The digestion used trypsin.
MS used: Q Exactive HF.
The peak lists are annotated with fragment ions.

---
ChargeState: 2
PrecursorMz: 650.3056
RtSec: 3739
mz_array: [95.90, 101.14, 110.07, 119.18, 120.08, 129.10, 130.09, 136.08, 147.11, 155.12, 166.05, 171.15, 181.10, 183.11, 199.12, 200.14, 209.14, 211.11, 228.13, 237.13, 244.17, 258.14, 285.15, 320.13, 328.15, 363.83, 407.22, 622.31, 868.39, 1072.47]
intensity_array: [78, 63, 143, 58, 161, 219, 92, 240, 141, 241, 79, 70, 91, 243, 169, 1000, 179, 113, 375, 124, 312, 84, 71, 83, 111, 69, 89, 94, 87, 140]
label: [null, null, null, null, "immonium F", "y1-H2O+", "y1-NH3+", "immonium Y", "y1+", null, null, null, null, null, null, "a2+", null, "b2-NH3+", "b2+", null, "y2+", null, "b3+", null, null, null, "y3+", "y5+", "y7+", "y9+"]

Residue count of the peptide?
Residues: 11.

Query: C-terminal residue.
It is lysine (K).

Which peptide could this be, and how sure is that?
NLGFDMTNYPK
Confidence: secure, 99%

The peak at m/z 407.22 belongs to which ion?
m/z 407.22 is labelled y3+, which refers to the last 3 residues (YPK), charge 1+.

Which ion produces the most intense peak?
The ion a2+ accounts for m/z 200.14: the first 2 residues (NL), charge 1+, minus CO.

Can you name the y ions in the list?
y1, y2, y3, y5, y7 and y9.